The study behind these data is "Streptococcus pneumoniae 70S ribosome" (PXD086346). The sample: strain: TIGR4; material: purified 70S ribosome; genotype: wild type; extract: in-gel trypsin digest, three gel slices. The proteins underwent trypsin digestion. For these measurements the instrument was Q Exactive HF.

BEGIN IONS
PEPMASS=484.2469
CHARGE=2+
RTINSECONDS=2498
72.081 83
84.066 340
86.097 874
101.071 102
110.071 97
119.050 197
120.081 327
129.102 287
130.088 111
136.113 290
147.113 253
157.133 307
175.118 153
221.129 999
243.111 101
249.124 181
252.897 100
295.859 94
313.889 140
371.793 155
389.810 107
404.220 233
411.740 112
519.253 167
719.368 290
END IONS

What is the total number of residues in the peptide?
8 residues.

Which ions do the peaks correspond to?
* 175.118 = y1+ +R
* 404.220 = y3+ +TQ
* 519.253 = y4+ +D
* 719.368 = y6+ +SL
* 249.124 = b2+ +TF
* 221.129 = a2+
* 86.097 = L/I immonium
* 101.071 = Q immonium
* 120.081 = F immonium

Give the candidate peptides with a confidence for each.
TFSLDTQR
ID confidence: 95%